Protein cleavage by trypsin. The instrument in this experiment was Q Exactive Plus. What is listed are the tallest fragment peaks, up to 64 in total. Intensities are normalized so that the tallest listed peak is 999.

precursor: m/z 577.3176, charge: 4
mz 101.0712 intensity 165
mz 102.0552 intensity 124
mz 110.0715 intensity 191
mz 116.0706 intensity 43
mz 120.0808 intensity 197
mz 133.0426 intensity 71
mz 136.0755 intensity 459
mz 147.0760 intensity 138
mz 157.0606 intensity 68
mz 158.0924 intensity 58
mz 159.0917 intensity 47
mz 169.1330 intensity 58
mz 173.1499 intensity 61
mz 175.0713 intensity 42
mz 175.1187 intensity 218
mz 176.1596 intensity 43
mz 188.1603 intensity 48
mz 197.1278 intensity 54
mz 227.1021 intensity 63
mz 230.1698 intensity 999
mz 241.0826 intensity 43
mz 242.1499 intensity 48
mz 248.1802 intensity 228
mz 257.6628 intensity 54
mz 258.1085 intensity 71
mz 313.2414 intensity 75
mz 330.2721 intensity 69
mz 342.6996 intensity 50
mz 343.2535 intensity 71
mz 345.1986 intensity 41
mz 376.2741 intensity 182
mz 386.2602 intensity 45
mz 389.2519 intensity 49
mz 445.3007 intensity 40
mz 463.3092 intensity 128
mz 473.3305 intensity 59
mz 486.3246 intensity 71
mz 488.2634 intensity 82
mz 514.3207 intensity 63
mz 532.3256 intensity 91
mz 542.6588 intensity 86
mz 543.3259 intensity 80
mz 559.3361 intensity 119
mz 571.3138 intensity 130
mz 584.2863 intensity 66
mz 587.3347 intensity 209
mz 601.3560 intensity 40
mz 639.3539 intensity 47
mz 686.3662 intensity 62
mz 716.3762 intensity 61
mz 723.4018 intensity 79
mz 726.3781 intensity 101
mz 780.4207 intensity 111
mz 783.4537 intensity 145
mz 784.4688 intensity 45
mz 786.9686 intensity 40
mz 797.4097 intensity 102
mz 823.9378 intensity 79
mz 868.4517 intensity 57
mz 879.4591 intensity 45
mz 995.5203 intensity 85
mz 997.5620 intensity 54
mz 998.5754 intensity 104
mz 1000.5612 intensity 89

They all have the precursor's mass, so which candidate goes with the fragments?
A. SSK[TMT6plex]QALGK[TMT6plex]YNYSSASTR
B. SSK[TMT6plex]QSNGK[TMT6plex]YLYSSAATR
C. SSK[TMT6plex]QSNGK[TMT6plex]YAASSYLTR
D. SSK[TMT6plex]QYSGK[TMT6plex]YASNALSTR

Answer: C (SSK[TMT6plex]QSNGK[TMT6plex]YAASSYLTR).

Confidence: very strong, 99%
Fragment matches:
175.1187: y1
389.2519: y3
726.3781: y6
797.4097: y7
868.4517: y8
723.4018: y11²⁺
780.4207: y12²⁺
823.9378: y13²⁺
175.0713: b2
532.3256: b3
158.0924: y1-NH3
879.4591: y14-NH3²⁺
157.0606: b2-H2O
514.3207: b3-H2O
257.6628: b3-H2O²⁺
147.0760: a2
101.0712: Imm-Q
136.0755: Imm-Y
230.1698: intact tag